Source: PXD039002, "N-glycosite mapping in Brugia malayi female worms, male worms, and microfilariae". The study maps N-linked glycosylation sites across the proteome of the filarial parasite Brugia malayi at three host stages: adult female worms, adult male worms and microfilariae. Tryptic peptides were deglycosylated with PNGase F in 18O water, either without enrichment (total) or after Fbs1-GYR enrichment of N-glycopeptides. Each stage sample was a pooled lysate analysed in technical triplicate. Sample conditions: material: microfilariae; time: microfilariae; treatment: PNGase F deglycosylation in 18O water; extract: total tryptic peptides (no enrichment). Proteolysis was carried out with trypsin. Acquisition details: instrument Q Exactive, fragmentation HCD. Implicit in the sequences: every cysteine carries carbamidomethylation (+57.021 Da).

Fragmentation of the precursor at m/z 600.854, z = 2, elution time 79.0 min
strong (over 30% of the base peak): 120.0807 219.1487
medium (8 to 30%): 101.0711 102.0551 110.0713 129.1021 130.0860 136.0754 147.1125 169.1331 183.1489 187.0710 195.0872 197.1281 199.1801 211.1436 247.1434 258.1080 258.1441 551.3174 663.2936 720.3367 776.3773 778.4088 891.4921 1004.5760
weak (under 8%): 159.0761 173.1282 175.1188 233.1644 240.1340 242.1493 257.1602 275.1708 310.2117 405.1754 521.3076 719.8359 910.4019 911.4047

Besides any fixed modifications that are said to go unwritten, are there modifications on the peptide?
No, there is none to report.

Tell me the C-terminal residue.
Lysine, symbol K.

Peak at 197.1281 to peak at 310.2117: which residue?
The gap amounts to 113.0836; the matching residue is leucine or isoleucine (L/I) at residue mass 113.0841.

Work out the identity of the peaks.
147.1125 (y(1)), 275.1708 (y(2)), 521.3076 (y(4)), 778.4088 (y(6)), 891.4921 (y(7)), 1004.5760 (y(8)), 551.3174 (y(9)^2+), 197.1281 (b(2)), 310.2117 (b(3)), 129.1021 (y(1)-18), 130.0860 (y(1)-17), 257.1602 (y(2)-18), 258.1441 (y(2)-17), 169.1331 (a(2)), 183.1489 (internal PL-28), 211.1436 (internal PL), 219.1487 (internal FV-28), 242.1493 (internal IQ), 247.1434 (internal FV), 258.1080 (internal QE), 405.1754 (internal QEF), 101.0711 (imm. Q), 102.0551 (imm. E), 120.0807 (imm. F)

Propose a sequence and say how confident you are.
1) VPLIQEFVQK (99%)